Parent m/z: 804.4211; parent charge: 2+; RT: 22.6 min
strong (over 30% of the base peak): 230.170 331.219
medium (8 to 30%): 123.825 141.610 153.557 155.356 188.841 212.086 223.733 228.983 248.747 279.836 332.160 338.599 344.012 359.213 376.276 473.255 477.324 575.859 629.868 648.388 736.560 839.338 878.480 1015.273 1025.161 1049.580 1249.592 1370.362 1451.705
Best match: [TMT6plex]-ENQEETGNTK[TMT6plex] [very strong, 99%]
Mods: a TMT 6/10/11-plex tag on the N-terminus and a TMT 6/10/11-plex tag on K10
Molecular formula: C60[13C]8H112N16[15N]2O26
Theoretical neutral mass: 1606.8204 Da
Intensity explained: 47%
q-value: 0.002
Stretches of unproven order: Q3-E4, E5-T6, G7-N8
Peak labels: 376.28 [y1 +K[TMT6plex]] | 477.32 [y2 +T] | 648.39 [y4 +GN] | 878.48 [y6 +ET] | 359.21 [b1 +[TMT6plex]-E] | 473.26 [b2 +N] | 331.22 [a1] | 230.17 [whole tag]

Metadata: Origin (species): Mus musculus. The sample: material: spinal cord, Triton X-100 insoluble fraction; extract: 0.5% Triton X-100 insoluble fraction. For digestion, trypsin was used. Source instrument: Orbitrap Fusion Lumos.